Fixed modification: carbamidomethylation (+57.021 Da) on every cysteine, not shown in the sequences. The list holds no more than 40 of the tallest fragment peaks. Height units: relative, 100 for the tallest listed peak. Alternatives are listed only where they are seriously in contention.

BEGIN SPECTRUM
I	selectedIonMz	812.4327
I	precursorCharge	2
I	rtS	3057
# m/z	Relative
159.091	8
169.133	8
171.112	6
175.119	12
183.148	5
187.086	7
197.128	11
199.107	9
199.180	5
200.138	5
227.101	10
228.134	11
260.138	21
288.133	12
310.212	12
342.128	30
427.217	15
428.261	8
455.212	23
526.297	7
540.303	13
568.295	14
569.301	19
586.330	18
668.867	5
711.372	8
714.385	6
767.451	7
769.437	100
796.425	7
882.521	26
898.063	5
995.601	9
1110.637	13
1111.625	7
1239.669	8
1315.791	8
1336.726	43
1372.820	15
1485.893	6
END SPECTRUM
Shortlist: {"TWPEDILPLMPVGR": "near certain"}
Mods: none | Elemental formula: C75H118N18O20S | Calculated monoisotopic mass: 1622.8490 Da | Mass error: +1.1 ppm | Cleavages seen: 8 of 13 | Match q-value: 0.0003 | Precursor neutral mass: 1622.851 Da | Order not fixed by the main ion series: T1-W2, P8-M10, P11-G13
Labelled peaks: 159.091 is imm W, 169.133 is int PV-CO, 175.119 is y1, 197.128 is int PV, 199.107 is int PE-CO, 227.101 is int PE, 260.138 is a2, 288.133 is b2, 342.128 is int PED, 428.261 is y4, 455.212 is int PEDI, 568.295 is int PEDIL, 668.867 is y12^2, 769.437 is y7, 882.521 is y8, 995.601 is y9, 1110.637 is y10, 1239.669 is y11, 1336.726 is y12

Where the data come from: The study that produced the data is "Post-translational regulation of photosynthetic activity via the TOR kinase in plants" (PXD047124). Sample species: Nicotiana benthamiana. The sample: material: leaf; treatment: vehicle (DMSO). Digestion was done with trypsin. Spectra from Q Exactive, fragmentation method HCD.